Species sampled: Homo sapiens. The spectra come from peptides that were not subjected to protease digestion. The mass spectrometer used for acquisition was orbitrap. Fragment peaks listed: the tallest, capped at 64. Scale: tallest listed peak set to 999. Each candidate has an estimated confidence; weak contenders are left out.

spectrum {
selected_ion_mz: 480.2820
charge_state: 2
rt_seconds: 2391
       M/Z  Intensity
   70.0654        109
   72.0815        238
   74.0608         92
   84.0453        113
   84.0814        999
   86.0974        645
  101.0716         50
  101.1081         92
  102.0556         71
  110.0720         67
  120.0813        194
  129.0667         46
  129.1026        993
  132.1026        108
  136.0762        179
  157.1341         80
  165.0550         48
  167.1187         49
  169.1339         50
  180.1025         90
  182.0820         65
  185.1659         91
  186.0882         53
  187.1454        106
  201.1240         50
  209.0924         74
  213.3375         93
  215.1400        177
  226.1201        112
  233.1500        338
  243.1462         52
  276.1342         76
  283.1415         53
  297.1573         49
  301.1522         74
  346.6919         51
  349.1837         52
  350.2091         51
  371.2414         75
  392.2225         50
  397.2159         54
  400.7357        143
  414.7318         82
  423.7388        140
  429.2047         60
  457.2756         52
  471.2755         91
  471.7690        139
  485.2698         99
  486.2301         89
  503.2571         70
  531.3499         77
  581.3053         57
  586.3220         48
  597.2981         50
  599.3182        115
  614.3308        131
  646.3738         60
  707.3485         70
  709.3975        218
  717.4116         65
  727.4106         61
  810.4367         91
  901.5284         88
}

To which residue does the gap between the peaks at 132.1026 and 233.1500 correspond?
The interval measures 101.0474 and matches threonine (T), residue mass 101.0477.

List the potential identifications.
KNADGKLTL 99%

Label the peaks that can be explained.
84.0814 -> K-NH3 immonium | 86.0974 -> L/I immonium | 233.1500 -> y2+ | 709.3975 -> b7-H2O+ | 215.1400 -> y2-H2O+ | 471.7690 -> parent-NH3++ | 614.3308 -> b6+ | 226.1201 -> b2-NH3+ | 132.1026 -> y1+ | 74.0608 -> T immonium | 101.1081 -> a1+ | 810.4367 -> b8-H2O+ | 471.2755 -> parent-H2O++ | 486.2301 -> b5+ | 414.7318 -> b8++ | 531.3499 -> y5+ | 301.1522 -> internal DGK | 717.4116 -> y7+ | 727.4106 -> b7+ | 429.2047 -> b4+ | 646.3738 -> y6+ | 243.1462 -> b2+ | 350.2091 -> y7-H2O++ | 597.2981 -> b6-NH3+ | 297.1573 -> b3-NH3+

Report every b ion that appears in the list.
b2, b4, b5, b6, b7 and b8.